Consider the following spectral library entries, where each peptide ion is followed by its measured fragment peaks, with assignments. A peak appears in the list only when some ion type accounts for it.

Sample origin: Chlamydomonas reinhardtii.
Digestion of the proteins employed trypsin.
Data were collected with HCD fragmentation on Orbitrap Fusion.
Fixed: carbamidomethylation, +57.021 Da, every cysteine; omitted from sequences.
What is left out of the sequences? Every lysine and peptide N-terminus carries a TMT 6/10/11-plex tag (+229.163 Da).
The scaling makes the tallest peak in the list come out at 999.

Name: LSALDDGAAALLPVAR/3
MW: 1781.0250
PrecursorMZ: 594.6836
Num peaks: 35
143.081 45 internal AA
169.134 43 internal PV-28
173.056 39 internal DG
175.119 137 y1
185.129 43 internal AL
197.129 42 internal PV
221.643 97 y4^2
231.062 126 internal DD
244.093 36 internal DGA
256.165 73 internal AAL
288.083 114 internal DDG
343.256 50 b1
344.147 46 internal LDD
425.251 101 y4-17
430.285 74 b2
442.280 999 y4
483.316 30 b3-18
501.324 485 b3
555.362 686 y5
614.408 476 b4
668.447 773 y6
729.436 271 b5
739.484 764 y7
810.521 570 y8
844.463 226 b6
881.557 44 y9
883.476 52 b7-18
901.485 970 b7
938.575 34 y10
944.529 88 a8
954.513 69 b8-18
972.523 413 b8
1043.561 162 b9
1114.596 222 b10
1227.685 31 b11
How sure: near certain

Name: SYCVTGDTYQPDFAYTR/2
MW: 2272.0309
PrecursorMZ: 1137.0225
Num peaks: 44
136.076 88 imm(Y)
158.092 40 y1-17
175.119 186 y1
213.088 51 internal PD
230.170 356 cleaved tag
259.141 72 y2-17
276.166 47 y2
289.208 103 a1
317.202 329 b1
360.157 85 internal PDF
422.203 55 y3-17
431.196 71 internal PDFA
439.232 53 y3
452.270 142 a2
480.266 192 b2
510.269 117 y4
594.261 32 internal PDFAY
612.305 154 a3
640.297 572 b3
657.337 999 y5
711.373 189 a4
739.368 317 b4
772.367 50 y6
812.421 33 a5
840.412 242 b5
852.388 69 y7-17
869.419 409 y7
897.448 88 b6
979.478 37 y8-18
997.470 109 y8
1012.460 546 b7
1095.515 55 b8-18
1113.516 193 b8
1128.025 180 p-18^2
1128.515 359 p-17^2
1160.536 80 y9
1261.589 482 y10
1276.583 191 b9
1376.626 97 y11
1404.634 306 b10
1433.625 202 y12
1534.694 238 y13
1616.730 88 b12
1633.741 42 y14
How sure: near certain